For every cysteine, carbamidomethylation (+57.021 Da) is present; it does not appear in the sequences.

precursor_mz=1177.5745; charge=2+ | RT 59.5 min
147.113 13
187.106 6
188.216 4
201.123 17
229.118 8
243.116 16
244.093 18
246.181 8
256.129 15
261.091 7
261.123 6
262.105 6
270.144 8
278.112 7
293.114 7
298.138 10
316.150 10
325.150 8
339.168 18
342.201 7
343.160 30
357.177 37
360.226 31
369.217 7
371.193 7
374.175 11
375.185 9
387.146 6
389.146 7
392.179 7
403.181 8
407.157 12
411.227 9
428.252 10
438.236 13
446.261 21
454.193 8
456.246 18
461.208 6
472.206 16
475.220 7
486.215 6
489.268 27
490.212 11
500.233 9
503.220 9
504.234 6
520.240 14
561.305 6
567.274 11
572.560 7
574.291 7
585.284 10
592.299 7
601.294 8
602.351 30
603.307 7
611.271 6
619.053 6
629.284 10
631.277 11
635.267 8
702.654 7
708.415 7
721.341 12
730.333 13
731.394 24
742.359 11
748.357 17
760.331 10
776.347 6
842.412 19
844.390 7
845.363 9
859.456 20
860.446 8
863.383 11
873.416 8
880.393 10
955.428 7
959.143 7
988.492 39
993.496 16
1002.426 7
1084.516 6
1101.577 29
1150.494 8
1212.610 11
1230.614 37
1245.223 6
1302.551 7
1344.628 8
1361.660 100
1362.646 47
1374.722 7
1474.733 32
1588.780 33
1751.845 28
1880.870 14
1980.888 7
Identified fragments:
| m/z | ion |
|---|---|
| 147.113 | y(1) +K |
| 246.181 | y(2) +V |
| 360.226 | y(3) +N |
| 489.268 | y(4) +E |
| 602.351 | y(5) +L |
| 731.394 | y(6) +E |
| 859.456 | y(7) +Q |
| 988.492 | y(8) +E |
| 1101.577 | y(9) +L |
| 1230.614 | y(10) +E |
| 1361.660 | y(11) +M |
| 1474.733 | y(12) +I |
| 1588.780 | y(13) +N |
| 1751.845 | y(14) +Y |
| 1880.870 | y(15) +E |
| 201.123 | b(2) +LS |
| 375.185 | b(4) +SS |
| 603.307 | b(6) +VE |
| 880.393 | b(8) +YN |
| 993.496 | b(9) +I |
| 842.412 | y(7)-17 |
| 1212.610 | y(10)-18 |
| 1344.628 | y(11)-17 |
| 270.144 | b(3)-18 |
| 357.177 | b(4)-18 |
| 456.246 | b(5)-18 |
| 585.284 | b(6)-18 |
| 748.357 | b(7)-18 |
| 863.383 | b(8)-17 |
| 187.106 | int SV |
| 229.118 | int VE |
| 244.093 | int EN |
| 261.091 | int ME |
| 262.105 | int SSS |
| 278.112 | int YN |
| 293.114 | int EY |
| 298.138 | int SVE-18 |
| 316.150 | int SVE |
| 325.150 | int ENV-18 |
| 343.160 | int ENV |
| 371.193 | int LEQ |
| 374.175 | int IME |
| 389.146 | int EYN-18 |
| 392.179 | int VEY |
| 403.181 | int SSVE |
| 407.157 | int EYN |
| 500.233 | int ELEQ |
| 503.220 | int MELE |
| 520.240 | int EYNI |
Assignment: LSSSVEYNIMELEQELENVK (0.99)
Mods: none
Formula: C101H164N24O38S
Matched intensity: 64%
Bonds covered: 17 of 19
Observed mass: 2353.134 Da
Stretches of unproven order: L1-S2

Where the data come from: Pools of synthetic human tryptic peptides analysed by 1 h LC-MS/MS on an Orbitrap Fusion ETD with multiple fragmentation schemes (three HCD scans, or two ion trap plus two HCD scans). Conditions of this sample: run type: standard. Fragment ions were generated by HCD. Source: synthetic peptides.